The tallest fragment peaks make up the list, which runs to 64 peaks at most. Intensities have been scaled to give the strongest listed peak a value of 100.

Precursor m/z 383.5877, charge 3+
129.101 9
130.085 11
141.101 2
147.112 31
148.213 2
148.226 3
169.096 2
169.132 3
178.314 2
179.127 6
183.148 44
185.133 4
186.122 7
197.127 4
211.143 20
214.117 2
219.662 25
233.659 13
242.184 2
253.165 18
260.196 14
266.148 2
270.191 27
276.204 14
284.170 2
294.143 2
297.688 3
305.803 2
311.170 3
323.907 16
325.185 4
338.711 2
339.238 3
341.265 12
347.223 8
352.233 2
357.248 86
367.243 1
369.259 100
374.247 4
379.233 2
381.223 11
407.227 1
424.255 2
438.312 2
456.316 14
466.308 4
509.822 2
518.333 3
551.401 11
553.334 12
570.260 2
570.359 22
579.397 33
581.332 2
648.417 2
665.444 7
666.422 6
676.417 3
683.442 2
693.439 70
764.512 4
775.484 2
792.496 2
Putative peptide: IRVPLNVPIK
Chance of being right: 99%
Modified residues: none | Chemical formula: C54H97N15O12 | Theoretical neutral mass: 1147.7441 Da | Share of listed intensity explained: 84% | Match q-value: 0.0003
Annotated peaks:
147.112 y_1
260.196 y_2
357.248 y_3
179.127 y_3 2+
456.316 y_4
570.359 y_5
683.442 y_6
518.333 y_9 2+
270.191 b_2
369.259 b_3
185.133 b_3 2+
466.308 b_4
233.659 b_4 2+
579.397 b_5
693.439 b_6
347.223 b_6 2+
129.101 y_1-H2O
130.085 y_1-NH3
242.184 y_2-H2O
339.238 y_3-H2O
553.334 y_5-NH3
509.822 y_9-NH3 2+
253.165 b_2-NH3
352.233 b_3-NH3
676.417 b_6-NH3
338.711 b_6-NH3 2+
775.484 b_7-NH3
341.265 a_3
551.401 a_5
665.444 a_6
169.132 int(VP-CO)
183.148 int(PL-CO)
186.122 int(NV-CO)
197.127 int(VP)
211.143 int(PL)
214.117 int(NV)
311.170 int(NVP)
325.185 int(PLN)
424.255 int(VPLN)

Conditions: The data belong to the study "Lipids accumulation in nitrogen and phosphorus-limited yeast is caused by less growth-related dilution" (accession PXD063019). The study's record names Yarrowia lipolytica and Rhodotorula toruloides. The protein sample was treated with trypsin for digestion. Fragmentation used: HCD.